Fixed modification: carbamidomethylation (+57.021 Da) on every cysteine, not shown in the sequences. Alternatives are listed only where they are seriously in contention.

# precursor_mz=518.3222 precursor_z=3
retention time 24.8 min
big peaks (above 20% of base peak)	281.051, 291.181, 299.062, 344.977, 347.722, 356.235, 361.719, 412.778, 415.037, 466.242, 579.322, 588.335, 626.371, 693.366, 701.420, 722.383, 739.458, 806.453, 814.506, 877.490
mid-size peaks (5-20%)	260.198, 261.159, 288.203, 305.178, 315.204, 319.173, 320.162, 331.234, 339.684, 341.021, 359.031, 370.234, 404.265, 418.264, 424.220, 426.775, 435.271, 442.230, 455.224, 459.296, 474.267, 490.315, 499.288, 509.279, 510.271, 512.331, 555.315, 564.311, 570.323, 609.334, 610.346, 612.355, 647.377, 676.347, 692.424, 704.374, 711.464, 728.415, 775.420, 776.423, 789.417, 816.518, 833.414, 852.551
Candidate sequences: {"RKGLGNILLEQALK": "99%"}
Mods: none
Elemental formula: C69H125N21O19
Calculated monoisotopic mass: 1551.9461 Da
Share of listed intensity explained: 30%
Bonds covered: 8 of 13
Protein: Acetyltransferase, GNAT family (MXAN_6704, Q1CXQ2)
Taxon: Myxococcus xanthus
Identified fragments:
m/z 260.198: y2
m/z 331.234: y3
m/z 459.296: y4
m/z 588.335: y5
m/z 701.420: y6
m/z 814.506: y7
m/z 512.331: b5
m/z 626.371: b6
m/z 739.458: b7
m/z 370.234: b7++
m/z 852.551: b8
m/z 426.775: b8++
m/z 647.377: b12++
m/z 570.323: y5-H2O
m/z 305.178: b6-NH3++
m/z 361.719: b7-NH3++
m/z 418.264: b8-NH3++
m/z 711.464: a7
m/z 442.230: int. LEQA
Likely interfering peptide: GTAINLFSGR [z=2] - y3 319.173, y4 466.242, y5 579.322, y6 693.366, y7 806.453, y8 877.490

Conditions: organism=Myxococcus xanthus DK 1622. Sample conditions: strain: DK1622 background; material: cells. The digestion used trypsin. Instrument used: Orbitrap Exploris 480. Fragmentation used: HCD.